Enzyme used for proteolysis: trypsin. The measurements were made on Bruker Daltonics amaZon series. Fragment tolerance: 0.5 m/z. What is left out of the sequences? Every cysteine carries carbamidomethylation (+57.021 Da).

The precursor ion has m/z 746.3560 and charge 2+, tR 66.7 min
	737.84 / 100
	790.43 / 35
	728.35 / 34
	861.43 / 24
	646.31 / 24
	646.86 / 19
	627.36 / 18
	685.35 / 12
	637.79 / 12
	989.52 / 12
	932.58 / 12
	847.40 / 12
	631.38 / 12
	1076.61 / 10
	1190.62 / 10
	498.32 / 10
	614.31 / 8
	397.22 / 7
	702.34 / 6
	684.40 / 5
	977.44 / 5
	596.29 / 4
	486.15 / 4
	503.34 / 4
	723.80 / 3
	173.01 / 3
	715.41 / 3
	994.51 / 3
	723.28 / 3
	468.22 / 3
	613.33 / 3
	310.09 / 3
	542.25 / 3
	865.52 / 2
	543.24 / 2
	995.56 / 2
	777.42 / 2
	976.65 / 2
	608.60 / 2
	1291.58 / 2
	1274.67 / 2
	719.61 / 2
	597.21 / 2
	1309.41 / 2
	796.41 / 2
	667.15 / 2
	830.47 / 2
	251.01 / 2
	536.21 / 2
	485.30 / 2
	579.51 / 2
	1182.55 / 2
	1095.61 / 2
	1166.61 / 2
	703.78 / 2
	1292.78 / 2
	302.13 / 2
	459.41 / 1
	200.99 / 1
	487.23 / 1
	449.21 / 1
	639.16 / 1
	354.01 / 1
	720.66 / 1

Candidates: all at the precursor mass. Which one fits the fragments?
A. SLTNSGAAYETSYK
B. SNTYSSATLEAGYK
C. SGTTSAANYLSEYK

SLTNSGAAYETSYK (A).

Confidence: 0.99
Peaks accounted for: 310.09: y2 | 397.22: y3 | 485.30: b5-H2O | 498.32: y4 | 503.34: b5 | 542.25: b6-H2O | 613.33: b7-H2O | 614.31: b7-NH3 | 627.36: y5 | 631.38: b7 | 646.31: y12 2+ | 684.40: b8-H2O | 685.35: b8-NH3 | 702.34: b8 | 737.84: parent-H2O 2+ | 790.43: y6 | 847.40: b9-H2O | 861.43: y7 | 865.52: b9 | 932.58: y8 | 977.44: b10-NH3 | 989.52: y9 | 994.51: b10 | 995.56: b10 isotope | 1076.61: y10 | 1182.55: b12 | 1190.62: y11 | 1274.67: y12-NH3 | 1291.58: y12 | 1292.78: y12 isotope